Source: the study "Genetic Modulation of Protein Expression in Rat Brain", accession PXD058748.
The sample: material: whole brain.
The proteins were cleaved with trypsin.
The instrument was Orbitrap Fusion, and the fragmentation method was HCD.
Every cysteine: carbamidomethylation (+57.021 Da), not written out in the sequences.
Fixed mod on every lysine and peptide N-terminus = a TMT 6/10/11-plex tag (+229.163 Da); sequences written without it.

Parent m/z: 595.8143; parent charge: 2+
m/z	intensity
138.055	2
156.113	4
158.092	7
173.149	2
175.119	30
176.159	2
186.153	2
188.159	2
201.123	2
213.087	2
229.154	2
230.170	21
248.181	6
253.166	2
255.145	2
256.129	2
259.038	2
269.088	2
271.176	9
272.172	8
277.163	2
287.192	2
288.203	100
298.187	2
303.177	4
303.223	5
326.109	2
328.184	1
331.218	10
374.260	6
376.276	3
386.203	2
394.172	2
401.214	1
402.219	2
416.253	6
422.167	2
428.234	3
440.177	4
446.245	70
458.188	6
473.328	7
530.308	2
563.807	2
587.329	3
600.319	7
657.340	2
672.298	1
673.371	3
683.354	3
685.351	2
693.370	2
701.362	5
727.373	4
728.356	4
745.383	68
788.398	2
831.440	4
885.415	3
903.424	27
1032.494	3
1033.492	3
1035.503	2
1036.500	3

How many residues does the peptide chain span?
It contains 9 residues.

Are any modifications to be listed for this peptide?
No modifications to list.

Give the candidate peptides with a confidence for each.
{"TDPGTSDLR": 0.99}

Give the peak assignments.
y1-17 at 158.092; y1 at 175.119; int(DP) at 213.087; cleaved tag at 230.170; int(PGT) at 256.129; y2-17 at 271.176; y2 at 288.203; a1 at 303.223; b1 at 331.218; y3-17 at 386.203; b2-18 at 428.234; b2 at 446.245; int(PGTSD) at 458.188; b4 at 600.319; a5 at 673.371; b5-18 at 683.354; b5 at 701.362; y7-18 at 727.373; y7-17 at 728.356; y7 at 745.383; b6 at 788.398; b7-18 at 885.415; b7 at 903.424

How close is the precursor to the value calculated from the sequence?
Theory gives m/z 595.8144; the error is then -0.1 ppm.

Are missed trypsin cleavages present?
No missed cleavages.

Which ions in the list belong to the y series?
y1, y2 and y7.